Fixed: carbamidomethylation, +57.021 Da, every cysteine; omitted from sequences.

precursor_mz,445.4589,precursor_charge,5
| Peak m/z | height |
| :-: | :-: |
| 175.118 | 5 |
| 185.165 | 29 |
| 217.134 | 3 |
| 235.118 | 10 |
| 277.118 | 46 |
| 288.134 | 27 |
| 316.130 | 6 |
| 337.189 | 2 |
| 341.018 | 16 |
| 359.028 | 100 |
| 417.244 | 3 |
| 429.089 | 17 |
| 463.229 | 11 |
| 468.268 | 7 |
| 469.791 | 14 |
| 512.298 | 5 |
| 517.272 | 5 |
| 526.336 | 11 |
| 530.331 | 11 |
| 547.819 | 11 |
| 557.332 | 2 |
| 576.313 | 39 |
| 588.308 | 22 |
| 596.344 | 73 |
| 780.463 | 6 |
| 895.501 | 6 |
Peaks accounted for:
m/z 175.118: y1
m/z 417.244: y3
m/z 530.331: y4
m/z 780.463: y6
m/z 895.501: y7
m/z 512.298: y8 2+
m/z 547.819: y9 2+
m/z 596.344: y10 2+
m/z 576.313: b5
m/z 185.165: a2
m/z 463.229: internal VPHE
Peptide candidates:
* LVPHEVLPFPAKDHLLLER 99%
Molecular formula: C105H167N27O26
Explained intensity: 41%
Bonds covered: 9 of 18
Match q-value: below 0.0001
Taxon: Pseudomonas putida
Observed mass: 2222.258 Da
Order not fixed by the main ion series: L1-E5, V6-F9, H14-L15, L17-E18

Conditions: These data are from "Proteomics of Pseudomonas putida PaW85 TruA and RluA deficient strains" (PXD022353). Biological source: Pseudomonas putida KT2440. Experimental condition: strain: PaW85 (KT2440 isogenic); material: whole cells; genotype: truA deletion; medium: M9 glucose + casamino acids; time: mid-log phase. The digest was prepared with trypsin. MS used: LTQ Orbitrap XL.